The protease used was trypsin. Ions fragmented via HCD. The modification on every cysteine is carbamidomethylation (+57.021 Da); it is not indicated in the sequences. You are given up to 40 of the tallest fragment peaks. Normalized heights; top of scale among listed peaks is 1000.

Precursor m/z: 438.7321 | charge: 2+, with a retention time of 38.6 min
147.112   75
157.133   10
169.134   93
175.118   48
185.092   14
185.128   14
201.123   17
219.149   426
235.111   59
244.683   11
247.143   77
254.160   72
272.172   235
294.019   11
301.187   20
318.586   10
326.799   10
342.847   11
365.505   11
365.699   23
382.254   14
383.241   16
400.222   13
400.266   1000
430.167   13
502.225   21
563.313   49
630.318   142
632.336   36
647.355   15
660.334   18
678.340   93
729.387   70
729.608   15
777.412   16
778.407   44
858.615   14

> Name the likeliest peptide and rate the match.
FVDDPRK
Confidence: 0.95
Other contenders: -

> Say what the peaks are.
400.27 is y3, 219.15 is a2, 630.32 is y5, 247.14 is b2, 147.11 is y1, 254.16 is internal-PR, 729.39 is y6, 383.24 is y3-NH3, 382.25 is y3-H2O

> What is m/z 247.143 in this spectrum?
The identity of the m/z 247.143 peak is b2: the first 2 residues (FV), charge 1+.

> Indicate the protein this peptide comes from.
S1 motif domain-containing protein (AZI86_17225, A0A150WES8, Bdellovibrio bacteriovorus), residues 685 to 691; number of other genes with the same peptide: 3.

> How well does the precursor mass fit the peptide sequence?
The calculated m/z equals 438.7323; accordingly, the error equals -0.5 ppm.